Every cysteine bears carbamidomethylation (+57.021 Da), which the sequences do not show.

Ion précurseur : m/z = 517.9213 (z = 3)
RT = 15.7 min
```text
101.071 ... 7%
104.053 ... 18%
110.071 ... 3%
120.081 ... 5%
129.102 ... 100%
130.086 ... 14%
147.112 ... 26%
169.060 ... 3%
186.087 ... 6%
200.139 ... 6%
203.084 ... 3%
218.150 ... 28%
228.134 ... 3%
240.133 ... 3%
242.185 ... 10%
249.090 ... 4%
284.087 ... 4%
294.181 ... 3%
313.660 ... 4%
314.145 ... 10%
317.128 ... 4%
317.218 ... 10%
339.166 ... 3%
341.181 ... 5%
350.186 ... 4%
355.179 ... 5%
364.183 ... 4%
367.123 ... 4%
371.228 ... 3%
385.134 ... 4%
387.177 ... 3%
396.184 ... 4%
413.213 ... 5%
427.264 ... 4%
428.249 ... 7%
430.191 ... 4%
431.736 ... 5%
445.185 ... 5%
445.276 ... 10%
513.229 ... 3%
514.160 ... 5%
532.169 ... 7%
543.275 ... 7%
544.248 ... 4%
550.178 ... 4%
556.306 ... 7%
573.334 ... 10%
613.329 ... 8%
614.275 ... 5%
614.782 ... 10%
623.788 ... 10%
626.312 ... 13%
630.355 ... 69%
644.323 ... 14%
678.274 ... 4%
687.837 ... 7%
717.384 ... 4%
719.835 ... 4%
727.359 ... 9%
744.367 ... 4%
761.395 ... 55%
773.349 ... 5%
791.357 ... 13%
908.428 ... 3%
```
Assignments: y1 147.112; y2 218.150; y3 317.218; y4 445.276; y5 573.334; y6 630.355; y7 761.395; y8 908.428; y13(2+) 719.835; b2 242.185; b3 371.228; b4 428.249; b5 543.275; b6 644.323; b7 791.357; b7(2+) 396.184; y1-H2O 129.102; y1-NH3 130.086; y2-H2O 200.139; y4-H2O 427.264; y5-NH3 556.306; y6-NH3 613.329; y7-NH3 744.367; y13-CH4SO(2+) 687.837; b6-H2O 626.312; b6-H2O(2+) 313.660; b7-CH4SO 727.359; b7-H2O 773.349; b7-H2O(2+) 387.177; internal-GQ 186.087; internal-QV 228.134; internal-TM[Oxidation] 249.090; internal-GQQ 314.145; internal-MGQ 317.128; internal-GQQV 413.213; internal-KEGD 430.191; internal-MGQQ 445.185; imm. Q 101.071; imm. M 104.053
Proposed sequence: LKEGDTM[Oxidation]MGQQVAK
Confidence in the match: almost certain
Elemental formula: C63H110N18O23S2 | Mass error: -0.8 ppm | Intensity explained: 82% | Neutral mass: 1550.742 Da

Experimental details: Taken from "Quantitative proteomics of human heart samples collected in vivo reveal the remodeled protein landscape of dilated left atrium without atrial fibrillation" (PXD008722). Species sampled: Homo sapiens. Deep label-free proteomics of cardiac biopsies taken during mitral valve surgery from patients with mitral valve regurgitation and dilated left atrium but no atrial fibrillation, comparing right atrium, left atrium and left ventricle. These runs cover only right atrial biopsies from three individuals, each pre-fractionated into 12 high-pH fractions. Sample conditions: material: right atrium biopsy; clinical group: mitral valve regurgitation; fraction: 12. Proteolytic enzyme: trypsin. Instrument and fragmentation method: Q Exactive, HCD.